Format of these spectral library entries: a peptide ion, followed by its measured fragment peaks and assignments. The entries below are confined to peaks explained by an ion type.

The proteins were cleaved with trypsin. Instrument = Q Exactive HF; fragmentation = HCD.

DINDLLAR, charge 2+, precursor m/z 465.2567
pico 157.133 intens. 124 LA-CO internal
pico 158.092 intens. 36 y_1-NH3
pico 175.119 intens. 188 y_1
pico 185.128 intens. 43 LA internal
pico 201.123 intens. 1000 a_2
pico 229.116 intens. 86 b_2
pico 246.156 intens. 74 y_2
pico 343.160 intens. 50 b_3
pico 359.240 intens. 105 y_3
pico 458.187 intens. 13 b_4
pico 472.324 intens. 163 y_4
pico 587.352 intens. 127 y_5
pico 701.392 intens. 473 y_6
Confidence: 0.99

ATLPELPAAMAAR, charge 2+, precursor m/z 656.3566
pico 155.081 intens. 96 b_2-H2O
pico 175.119 intens. 40 y_1
pico 268.166 intens. 183 b_3-H2O
pico 312.194 intens. 43 TLP internal
pico 340.186 intens. 408 LPE internal
pico 344.183 intens. 44 y_7++
pico 513.773 intens. 204 y_10++
pico 590.310 intens. 42 y_6
pico 687.360 intens. 1000 y_7
pico 800.437 intens. 174 y_8
pico 929.493 intens. 100 y_9
pico 1026.542 intens. 529 y_10
Confidence: 0.99

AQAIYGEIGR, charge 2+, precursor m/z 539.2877
pico 101.071 intens. 95 immonium Q
pico 102.055 intens. 54 immonium E
pico 136.075 intens. 1000 immonium Y
pico 175.119 intens. 210 y_1
pico 183.076 intens. 418 b_2-NH3
pico 200.103 intens. 988 b_2
pico 271.140 intens. 643 b_3
pico 531.293 intens. 402 y_5
pico 694.348 intens. 778 y_6
pico 807.435 intens. 317 y_7
pico 878.469 intens. 782 y_8
Confidence: 0.99

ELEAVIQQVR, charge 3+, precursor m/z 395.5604
pico 101.072 intens. 200 immonium Q
pico 102.056 intens. 257 a_1
pico 143.118 intens. 132 AV-CO internal
pico 158.092 intens. 113 y_1-NH3
pico 171.113 intens. 54 AV internal
pico 173.091 intens. 66 EA-CO internal
pico 175.119 intens. 579 y_1
pico 201.087 intens. 402 EA internal
pico 215.139 intens. 246 a_2
pico 225.124 intens. 333 b_2-H2O
pico 242.150 intens. 44 IQ internal
pico 243.134 intens. 150 b_2
pico 257.158 intens. 124 y_2-NH3
pico 274.187 intens. 240 y_2
pico 282.144 intens. 45 EAV-H2O internal
pico 300.157 intens. 43 EAV internal
pico 314.171 intens. 58 LEA internal
pico 322.201 intens. 44 y_5++
pico 354.165 intens. 477 b_3-H2O
pico 372.175 intens. 196 b_3
pico 385.218 intens. 62 y_3-NH3
pico 402.245 intens. 707 y_3
pico 425.202 intens. 306 b_4-H2O
pico 443.213 intens. 182 b_4
pico 512.293 intens. 55 y_4-H2O
pico 513.278 intens. 598 y_4-NH3
pico 524.270 intens. 48 b_5-H2O
pico 530.305 intens. 1000 y_4
pico 542.283 intens. 101 b_5
pico 643.387 intens. 307 y_5
Confidence: 0.99

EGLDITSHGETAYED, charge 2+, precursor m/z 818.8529
pico 102.055 intens. 119 a_1
pico 134.045 intens. 124 y_1
pico 136.076 intens. 1000 immonium Y
pico 169.061 intens. 100 b_2-H2O
pico 187.071 intens. 97 b_2
pico 229.118 intens. 29 LD internal
pico 245.077 intens. 757 y_2-H2O
pico 263.087 intens. 208 y_2
pico 265.118 intens. 227 YE-CO internal
pico 282.144 intens. 42 b_3-H2O
pico 293.113 intens. 409 YE internal
pico 300.157 intens. 35 b_3
pico 397.171 intens. 132 b_4-H2O
pico 415.181 intens. 138 b_4
pico 426.150 intens. 128 y_3
pico 510.253 intens. 29 b_5-H2O
pico 561.760 intens. 42 b_11-H2O++
pico 597.275 intens. 41 b_12-H2O++
pico 853.404 intens. 32 b_8
pico 1021.456 intens. 43 b_10-H2O
pico 1039.469 intens. 78 b_10
pico 1109.438 intens. 44 y_10
pico 1140.516 intens. 41 b_11
pico 1193.539 intens. 192 b_12-H2O
pico 1211.555 intens. 325 b_12
pico 1337.536 intens. 44 y_12
pico 1374.619 intens. 133 b_13
Confidence: 0.99